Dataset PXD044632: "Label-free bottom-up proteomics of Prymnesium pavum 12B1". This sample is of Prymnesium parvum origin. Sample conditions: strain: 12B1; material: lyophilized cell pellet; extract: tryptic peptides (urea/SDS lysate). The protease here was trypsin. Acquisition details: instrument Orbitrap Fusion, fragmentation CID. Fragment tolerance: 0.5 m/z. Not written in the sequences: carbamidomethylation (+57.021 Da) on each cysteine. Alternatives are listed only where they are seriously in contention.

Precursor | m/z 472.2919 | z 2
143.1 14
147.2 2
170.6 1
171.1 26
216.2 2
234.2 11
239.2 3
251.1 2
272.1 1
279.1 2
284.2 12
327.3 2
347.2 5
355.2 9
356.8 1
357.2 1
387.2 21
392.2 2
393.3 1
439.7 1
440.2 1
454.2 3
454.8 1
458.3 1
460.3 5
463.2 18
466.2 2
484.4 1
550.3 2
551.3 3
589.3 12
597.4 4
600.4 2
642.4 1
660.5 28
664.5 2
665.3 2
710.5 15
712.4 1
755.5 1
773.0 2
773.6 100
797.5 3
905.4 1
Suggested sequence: AVLAELLSK [99%]
Modifications: none
Precursor mass error: -6.1 ppm
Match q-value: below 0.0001
Organism: Prymnesium parvum
Residues the ladder does not order: A1-V2
Fragment matches:
143.1,a2
147.2,y1
171.1,b2
234.2,y2
284.2,b3
327.3,a4
347.2,y3
355.2,b4
387.2,y7++
460.3,y4
463.2,precursor-H2O++
466.2,b5-H2O
484.4,b5
589.3,y5
597.4,b6
660.5,y6
710.5,b7
773.6,y7
797.5,b8